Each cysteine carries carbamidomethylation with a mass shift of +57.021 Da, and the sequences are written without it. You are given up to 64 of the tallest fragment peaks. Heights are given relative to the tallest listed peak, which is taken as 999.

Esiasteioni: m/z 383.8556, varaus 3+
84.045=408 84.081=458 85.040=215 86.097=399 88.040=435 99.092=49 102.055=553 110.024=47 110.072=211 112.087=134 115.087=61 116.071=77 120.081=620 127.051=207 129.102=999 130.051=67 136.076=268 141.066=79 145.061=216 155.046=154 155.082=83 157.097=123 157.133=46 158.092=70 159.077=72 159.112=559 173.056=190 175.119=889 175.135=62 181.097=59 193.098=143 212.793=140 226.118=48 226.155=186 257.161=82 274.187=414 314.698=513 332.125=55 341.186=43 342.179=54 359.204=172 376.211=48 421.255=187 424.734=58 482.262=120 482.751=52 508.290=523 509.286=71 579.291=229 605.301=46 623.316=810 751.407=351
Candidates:
1) DGEPKDSFVR, probability 99%
Modifications: none
Monoisotopic mass: 1148.5462 Da
Share of listed intensity explained: 56%
Bonds covered: 8 of 9
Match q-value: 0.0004
Protein match: Electron transfer flavoprotein-ubiquinone oxidoreductase (HYPDE_37903, N0BAF6)
Protein positions: 172-181
Annotated peaks: immonium E-H2O (84.045), immonium K-NH3 (84.081), a1 (88.040), immonium E (102.055), immonium R-NH3 (112.087), immonium F (120.081), a2 (145.061), b2-H2O (155.046), y1-NH3 (158.092), b2 (173.056), y1 (175.119), PK internal (226.155), y2-NH3 (257.161), y2 (274.187), y6 2+ (376.211), y3 (421.255), y7 2+ (424.734), y4 (508.290), y5-H2O (605.301), y5 (623.316), y6 (751.407)

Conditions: Sample organism: Hyphomicrobium sp. MC8b. The sample: strain: MC8b; material: cells; medium: mineral minimal medium; time: exponential phase; genome: PRJEB40967. Protease used: trypsin. Mass spectrometer: Q Exactive HF.